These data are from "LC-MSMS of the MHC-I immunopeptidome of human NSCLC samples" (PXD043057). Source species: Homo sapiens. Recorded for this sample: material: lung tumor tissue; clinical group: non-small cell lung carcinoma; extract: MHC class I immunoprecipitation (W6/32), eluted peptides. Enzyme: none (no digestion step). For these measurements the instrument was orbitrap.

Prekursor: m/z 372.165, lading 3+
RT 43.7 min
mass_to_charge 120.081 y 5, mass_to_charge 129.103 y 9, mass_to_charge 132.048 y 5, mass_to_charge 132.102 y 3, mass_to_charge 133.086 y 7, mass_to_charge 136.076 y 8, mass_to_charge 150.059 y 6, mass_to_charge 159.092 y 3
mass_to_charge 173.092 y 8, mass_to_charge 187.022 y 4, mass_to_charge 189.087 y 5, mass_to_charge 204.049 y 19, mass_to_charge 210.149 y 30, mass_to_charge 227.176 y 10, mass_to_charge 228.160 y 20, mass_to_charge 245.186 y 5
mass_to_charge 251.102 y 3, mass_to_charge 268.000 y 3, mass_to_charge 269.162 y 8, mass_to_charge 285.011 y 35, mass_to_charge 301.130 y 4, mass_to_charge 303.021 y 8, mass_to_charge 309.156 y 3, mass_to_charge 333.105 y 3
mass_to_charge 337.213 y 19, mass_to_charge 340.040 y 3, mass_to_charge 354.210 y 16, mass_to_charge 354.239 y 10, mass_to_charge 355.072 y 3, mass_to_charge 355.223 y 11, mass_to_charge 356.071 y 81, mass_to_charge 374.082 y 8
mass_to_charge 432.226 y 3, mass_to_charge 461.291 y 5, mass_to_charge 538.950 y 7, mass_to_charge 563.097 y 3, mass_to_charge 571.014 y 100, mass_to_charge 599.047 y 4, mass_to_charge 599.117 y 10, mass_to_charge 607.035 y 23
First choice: AESEEHYHL
Chance of being right: 90%
Chemical formula: C48H67N13O18; Monoisotopic mass: 1113.4727 Da; Matched intensity: 6%; Source protein: Rho guanine nucleotide exchange factor TIAM1 (TIAM1, Q13009); Organism: Homo sapiens; Neutral mass: 1113.473 Da
What each peak is: 132.102 -> y1, 136.076 -> imm Y, 173.092 -> a2, 269.162 -> y2, 432.226 -> y3